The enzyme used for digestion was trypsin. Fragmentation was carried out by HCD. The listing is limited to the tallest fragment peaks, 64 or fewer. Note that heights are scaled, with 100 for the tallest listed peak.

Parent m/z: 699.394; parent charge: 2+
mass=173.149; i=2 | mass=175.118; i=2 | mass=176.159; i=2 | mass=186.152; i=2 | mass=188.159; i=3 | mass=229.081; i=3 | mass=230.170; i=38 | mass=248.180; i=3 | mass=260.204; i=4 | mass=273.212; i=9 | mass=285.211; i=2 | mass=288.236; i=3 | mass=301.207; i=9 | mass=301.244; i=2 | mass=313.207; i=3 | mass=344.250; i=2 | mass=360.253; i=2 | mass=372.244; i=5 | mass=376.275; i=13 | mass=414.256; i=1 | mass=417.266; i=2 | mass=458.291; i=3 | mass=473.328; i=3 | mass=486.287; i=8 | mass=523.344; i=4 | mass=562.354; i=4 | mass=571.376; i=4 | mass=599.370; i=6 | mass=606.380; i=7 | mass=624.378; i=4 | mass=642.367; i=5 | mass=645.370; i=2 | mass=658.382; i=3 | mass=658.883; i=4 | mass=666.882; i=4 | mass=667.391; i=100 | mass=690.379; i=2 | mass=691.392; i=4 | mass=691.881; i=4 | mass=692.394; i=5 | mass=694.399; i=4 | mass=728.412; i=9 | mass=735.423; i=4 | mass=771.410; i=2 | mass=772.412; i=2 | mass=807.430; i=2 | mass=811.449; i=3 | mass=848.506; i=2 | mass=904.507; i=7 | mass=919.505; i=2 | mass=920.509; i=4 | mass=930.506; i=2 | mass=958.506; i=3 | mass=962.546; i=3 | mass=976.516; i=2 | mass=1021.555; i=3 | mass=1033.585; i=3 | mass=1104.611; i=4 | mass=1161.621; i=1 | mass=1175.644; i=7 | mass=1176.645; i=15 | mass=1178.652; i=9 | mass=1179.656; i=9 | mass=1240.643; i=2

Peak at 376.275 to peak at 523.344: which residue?
The separation is 147.069, consistent with phenylalanine (F) at residue mass 147.068.

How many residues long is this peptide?
Its length is 8 residues.

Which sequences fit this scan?
(tmt)-AANLEM(ox)FK(tmt)
ID confidence: 0.99

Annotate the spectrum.
230.170,intact tag
273.212,a(1)
301.207,b(1)
344.250,a(2)
372.244,b(2)
376.275,y(1)
458.291,a(3)
486.287,b(3)
523.344,y(2)
571.376,a(4)
599.370,b(4)
606.380,y(3)-CH4SO
728.412,b(5)
735.423,y(4)-CH4SO
811.449,b(6)-CH4SO
848.506,y(5)-CH4SO
962.546,y(6)-CH4SO
1033.585,y(7)-CH4SO

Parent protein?
Transcriptional repressor p66-beta (GATAD2B, Q8WXI9, Homo sapiens), residues 148 to 155; the same sequence is also encoded elsewhere (other genes: 1).